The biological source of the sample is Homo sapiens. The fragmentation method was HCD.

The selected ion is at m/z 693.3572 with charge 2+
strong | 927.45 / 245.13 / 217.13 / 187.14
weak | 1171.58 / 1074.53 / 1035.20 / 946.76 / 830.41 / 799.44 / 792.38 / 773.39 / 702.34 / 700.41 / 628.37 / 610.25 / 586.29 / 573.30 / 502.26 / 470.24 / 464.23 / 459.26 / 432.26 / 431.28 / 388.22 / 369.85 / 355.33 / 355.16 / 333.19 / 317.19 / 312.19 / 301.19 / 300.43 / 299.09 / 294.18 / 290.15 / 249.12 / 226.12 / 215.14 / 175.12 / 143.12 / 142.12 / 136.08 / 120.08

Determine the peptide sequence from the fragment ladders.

Neutral precursor mass: 1384.700 Da, from m/z 693.3572 at charge 2+.

y series, read from the C-terminus, starting from water plus a proton (19.018):
y ion 301.19: +282.17 = a gap that this step does not resolve
y ion 388.22: +87.03 = S
y ion 502.26: +114.04 = N
y ion 573.30: +71.04 = A
y ion 702.34: +129.04 = E
y ion 773.39: +71.05 = A
y ion 830.41: +57.02 = G
y ion 927.45: +97.04 = P
y ion 1074.53: +147.08 = F
y ion 1171.58: +97.05 = P
Last y ion to whole peptide (MH+): 214.13 = a gap (could be L/I + T, in either order)

The b series is read from the N-terminus and starts from a proton (1.007):
b2 215.14: +214.13 = a gap (could be L/I + T, in either order)
b3 312.19: +97.05 = P
b4 459.26: +147.07 = F

Result: <214.13>PFPGAEANS<282.17>, incomplete where a mass is shown.

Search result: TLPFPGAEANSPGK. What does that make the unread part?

The gap of 214.13 is TL, calculated 214.132.
The gap of 282.17 is PGK, calculated 282.169.
Calculated mass 1384.699 Da; observed 1384.700 Da.

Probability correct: 99%
Fragment matches:
120.08: imm(F)
187.14: a_2
215.14: b_2
217.13: PF-CO internal
226.12: PGA internal
245.13: PF internal
294.18: b_3-H2O
301.19: y_3
312.19: b_3
355.16: PGAE internal
388.22: y_4
459.26: b_4
464.23: y_10++
502.26: y_5
573.30: y_6
586.29: y_12++
702.34: y_7
773.39: y_8
830.41: y_9
927.45: y_10
1074.53: y_11
1171.58: y_12